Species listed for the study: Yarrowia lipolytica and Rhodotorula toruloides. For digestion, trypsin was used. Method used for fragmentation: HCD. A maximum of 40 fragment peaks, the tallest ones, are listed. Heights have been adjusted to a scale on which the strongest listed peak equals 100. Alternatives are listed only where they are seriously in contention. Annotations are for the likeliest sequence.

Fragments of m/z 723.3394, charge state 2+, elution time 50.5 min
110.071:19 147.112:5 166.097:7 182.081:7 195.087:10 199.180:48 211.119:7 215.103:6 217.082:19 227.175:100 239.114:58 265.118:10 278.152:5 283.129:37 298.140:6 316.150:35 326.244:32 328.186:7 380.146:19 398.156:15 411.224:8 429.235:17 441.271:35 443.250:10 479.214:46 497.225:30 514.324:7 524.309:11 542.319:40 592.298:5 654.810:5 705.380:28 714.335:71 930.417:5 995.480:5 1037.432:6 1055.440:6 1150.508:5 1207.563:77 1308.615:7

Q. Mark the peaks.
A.
110.07	Imm-H
147.11	y1+
211.12	a2+
239.11	b2+
278.15	y2+
654.81	y11++
714.34	precursor-H2O++
995.48	y8+
1037.43	b9-H2O+
1055.44	b9+
1150.51	b10-H2O+
1207.56	y10+
1308.62	y11+

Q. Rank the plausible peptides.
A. HTPDEQAFELMK, probability 0.99

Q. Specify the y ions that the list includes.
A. y1, y2, y8, y10 and y11.

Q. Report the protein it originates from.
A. Myosin 5 (FGENESH: predicted gene_17.57, A0A0K3CQS6, Rhodotorula toruloides), residues 1754 to 1765; number of other genes with the same peptide: 2.

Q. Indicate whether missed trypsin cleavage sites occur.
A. Missed sites: 0.